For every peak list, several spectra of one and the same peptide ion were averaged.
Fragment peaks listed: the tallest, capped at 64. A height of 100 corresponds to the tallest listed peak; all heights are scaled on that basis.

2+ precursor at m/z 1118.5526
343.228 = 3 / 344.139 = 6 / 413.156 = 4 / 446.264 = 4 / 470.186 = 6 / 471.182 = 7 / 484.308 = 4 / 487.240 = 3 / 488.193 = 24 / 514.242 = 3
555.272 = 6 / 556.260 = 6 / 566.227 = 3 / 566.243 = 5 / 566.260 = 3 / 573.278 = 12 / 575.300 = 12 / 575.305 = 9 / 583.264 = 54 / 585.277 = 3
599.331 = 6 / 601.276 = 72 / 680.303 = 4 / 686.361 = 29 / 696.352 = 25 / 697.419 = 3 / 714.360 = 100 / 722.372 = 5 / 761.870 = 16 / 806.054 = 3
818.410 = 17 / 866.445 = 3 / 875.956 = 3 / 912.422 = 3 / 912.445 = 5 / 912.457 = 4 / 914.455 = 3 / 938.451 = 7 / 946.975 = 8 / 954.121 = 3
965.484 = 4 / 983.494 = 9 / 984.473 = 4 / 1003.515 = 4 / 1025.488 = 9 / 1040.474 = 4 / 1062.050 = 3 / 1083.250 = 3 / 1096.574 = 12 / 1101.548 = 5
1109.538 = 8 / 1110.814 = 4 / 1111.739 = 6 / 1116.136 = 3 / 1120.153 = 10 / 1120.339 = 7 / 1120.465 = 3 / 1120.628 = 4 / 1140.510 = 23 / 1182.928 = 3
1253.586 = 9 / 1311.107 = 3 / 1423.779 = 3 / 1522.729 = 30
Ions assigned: 344.139 b_3; 446.264 y_4; 470.186 b_5-H2O; 488.193 b_5; 573.278 a_6; 575.305 y_5; 583.264 b_6-H2O; 585.277 internal PTAIDS; 601.276 b_6; 686.361 a_7; 696.352 b_7-H2O; 714.360 b_7; 722.372 y_6; 761.870 y_14++; 818.410 y_15++; 866.445 y_16-NH3++; 912.457 b_9; 938.451 y_8; 946.975 y_18++; 965.484 b_10-H2O; 983.494 b_10; 1003.515 y_19++; 1025.488 y_9; 1096.574 b_11; 1109.538 prec-H2O++; 1140.510 y_10; 1253.586 y_11; 1522.729 y_14
Candidate peptides: {"DDIGSLLPTAIDSTDFEASLR": "very strong"}
Modifications: none
Molecular formula: C96H154N24O37
Theoretical neutral mass: 2235.0907 Da

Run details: The sample under study is from Zea mays. Peptides were fragmented with CID.